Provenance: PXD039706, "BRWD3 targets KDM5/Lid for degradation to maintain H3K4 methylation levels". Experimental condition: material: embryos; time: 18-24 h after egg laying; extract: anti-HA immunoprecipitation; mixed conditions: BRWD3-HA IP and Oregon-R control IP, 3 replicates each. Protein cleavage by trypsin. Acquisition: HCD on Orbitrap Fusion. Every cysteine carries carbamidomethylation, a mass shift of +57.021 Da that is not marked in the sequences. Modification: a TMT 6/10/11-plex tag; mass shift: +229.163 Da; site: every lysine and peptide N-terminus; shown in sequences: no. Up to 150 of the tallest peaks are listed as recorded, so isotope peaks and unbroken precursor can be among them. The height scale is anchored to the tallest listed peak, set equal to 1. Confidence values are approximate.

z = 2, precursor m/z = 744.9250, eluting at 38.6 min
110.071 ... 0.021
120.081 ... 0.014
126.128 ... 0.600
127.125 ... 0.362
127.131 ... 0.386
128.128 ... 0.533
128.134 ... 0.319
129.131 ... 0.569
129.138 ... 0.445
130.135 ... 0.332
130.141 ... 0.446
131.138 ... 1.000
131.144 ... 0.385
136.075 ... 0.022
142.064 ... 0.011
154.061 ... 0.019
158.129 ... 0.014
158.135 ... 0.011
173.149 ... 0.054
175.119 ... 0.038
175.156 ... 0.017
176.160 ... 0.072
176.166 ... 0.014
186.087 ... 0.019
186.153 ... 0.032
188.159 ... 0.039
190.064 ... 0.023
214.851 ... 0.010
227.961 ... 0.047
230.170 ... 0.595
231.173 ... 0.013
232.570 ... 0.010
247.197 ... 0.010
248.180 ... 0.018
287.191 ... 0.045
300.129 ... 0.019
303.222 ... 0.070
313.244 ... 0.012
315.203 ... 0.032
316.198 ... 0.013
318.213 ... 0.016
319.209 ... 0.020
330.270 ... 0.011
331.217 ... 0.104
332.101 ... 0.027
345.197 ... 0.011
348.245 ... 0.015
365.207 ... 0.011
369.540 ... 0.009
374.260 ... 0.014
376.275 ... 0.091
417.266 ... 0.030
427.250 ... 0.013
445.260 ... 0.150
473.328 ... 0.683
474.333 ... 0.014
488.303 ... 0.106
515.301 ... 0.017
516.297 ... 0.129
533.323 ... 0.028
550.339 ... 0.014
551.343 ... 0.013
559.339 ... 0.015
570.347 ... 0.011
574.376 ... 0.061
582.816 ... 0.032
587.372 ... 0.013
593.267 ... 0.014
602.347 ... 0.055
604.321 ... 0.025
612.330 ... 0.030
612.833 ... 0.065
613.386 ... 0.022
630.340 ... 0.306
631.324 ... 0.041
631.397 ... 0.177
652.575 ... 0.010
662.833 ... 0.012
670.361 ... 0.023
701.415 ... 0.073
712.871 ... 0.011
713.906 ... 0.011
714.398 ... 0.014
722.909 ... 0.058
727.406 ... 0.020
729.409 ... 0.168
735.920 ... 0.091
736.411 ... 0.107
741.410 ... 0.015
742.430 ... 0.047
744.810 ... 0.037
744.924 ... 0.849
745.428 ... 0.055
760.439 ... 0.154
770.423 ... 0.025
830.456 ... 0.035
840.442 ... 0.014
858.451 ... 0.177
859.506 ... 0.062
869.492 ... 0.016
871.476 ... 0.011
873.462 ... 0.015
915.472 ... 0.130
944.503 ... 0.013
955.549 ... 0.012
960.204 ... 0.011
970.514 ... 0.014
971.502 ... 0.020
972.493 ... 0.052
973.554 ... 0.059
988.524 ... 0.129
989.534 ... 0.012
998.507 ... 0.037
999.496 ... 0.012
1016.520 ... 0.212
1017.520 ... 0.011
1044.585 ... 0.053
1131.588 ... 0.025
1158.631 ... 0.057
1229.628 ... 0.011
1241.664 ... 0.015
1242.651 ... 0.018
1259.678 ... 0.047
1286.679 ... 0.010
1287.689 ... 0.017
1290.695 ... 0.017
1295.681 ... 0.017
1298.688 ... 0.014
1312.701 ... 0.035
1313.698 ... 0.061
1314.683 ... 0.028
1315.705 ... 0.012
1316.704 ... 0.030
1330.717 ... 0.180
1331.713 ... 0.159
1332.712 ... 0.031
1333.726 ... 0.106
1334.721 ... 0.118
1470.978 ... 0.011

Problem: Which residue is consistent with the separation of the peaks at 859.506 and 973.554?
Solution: The observed gap, 114.048, agrees with the residue mass of asparagine (N), 114.043.

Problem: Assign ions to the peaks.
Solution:
- reporter, 126.128
- reporter, 127.125
- reporter, 127.131
- reporter, 128.128
- reporter, 128.134
- reporter, 129.131
- reporter, 129.138
- reporter, 130.135
- reporter, 130.141
- reporter, 131.138
- reporter, 131.144
- internal-NA, 186.087
- tag ion, 230.170
- tag ion iso1, 231.173
- internal-NAN, 300.129
- a1, 303.222
- b1, 331.217
- y1, 376.275
- a2, 417.266
- b2-H2O, 427.250
- b2, 445.260
- y2, 473.328
- y2 iso1, 474.333
- a3, 488.303
- b3, 516.297
- y3, 574.376
- a4, 602.347
- b4-H2O, 612.330
- y4-H2O, 613.386
- b4, 630.340
- y4, 631.397
- a5, 701.415
- b5, 729.409
- p-H2O++, 735.920
- p-NH3++, 736.411
- y5-H2O, 742.430
- p++, 744.924
- p++ iso1, 745.428
- y5, 760.439
- a6, 830.456
- b6-H2O, 840.442
- b6, 858.451
- y6, 859.506
- b7, 915.472
- y7-H2O, 955.549
- y7, 973.554
- a8, 988.524
- a8 iso1, 989.534
- b8-H2O, 998.507
- b8-NH3, 999.496
- b8, 1016.520
- b8 iso1, 1017.520
- y8, 1044.585
- y9, 1158.631

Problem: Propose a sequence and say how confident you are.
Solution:
1. TNANVEGTPK - 99%

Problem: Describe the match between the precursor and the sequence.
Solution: Error +0.3 ppm vs. calculated m/z 744.9248.